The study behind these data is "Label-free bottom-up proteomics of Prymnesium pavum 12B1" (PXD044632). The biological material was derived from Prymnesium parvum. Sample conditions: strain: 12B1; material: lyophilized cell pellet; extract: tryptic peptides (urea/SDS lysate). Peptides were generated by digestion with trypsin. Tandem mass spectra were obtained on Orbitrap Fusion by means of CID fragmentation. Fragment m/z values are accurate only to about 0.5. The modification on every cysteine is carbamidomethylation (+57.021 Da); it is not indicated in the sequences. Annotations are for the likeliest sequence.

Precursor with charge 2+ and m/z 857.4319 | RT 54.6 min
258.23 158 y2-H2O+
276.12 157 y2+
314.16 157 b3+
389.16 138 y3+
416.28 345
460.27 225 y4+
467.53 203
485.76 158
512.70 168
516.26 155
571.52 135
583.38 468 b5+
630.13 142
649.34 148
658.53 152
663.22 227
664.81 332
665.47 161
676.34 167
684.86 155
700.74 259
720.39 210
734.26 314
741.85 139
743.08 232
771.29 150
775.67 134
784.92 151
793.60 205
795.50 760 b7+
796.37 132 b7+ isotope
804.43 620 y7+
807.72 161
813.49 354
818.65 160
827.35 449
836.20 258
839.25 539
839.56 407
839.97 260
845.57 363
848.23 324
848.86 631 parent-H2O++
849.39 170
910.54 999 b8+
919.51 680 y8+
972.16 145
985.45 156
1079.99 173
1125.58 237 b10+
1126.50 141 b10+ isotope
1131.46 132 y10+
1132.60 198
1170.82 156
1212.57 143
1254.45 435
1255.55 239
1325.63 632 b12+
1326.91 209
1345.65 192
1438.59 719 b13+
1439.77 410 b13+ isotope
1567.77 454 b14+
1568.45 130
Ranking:
#1 ALEIRPDDSQEAIEK - 0.99
Monoisotopic mass: 1712.8581 Da; Intensity explained: 44%; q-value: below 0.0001; Protein match: Tudor domain-containing protein (AB1Y20_000828, A0AB34KB73); Protein's organism: Prymnesium parvum; Observed mass: 1712.849 Da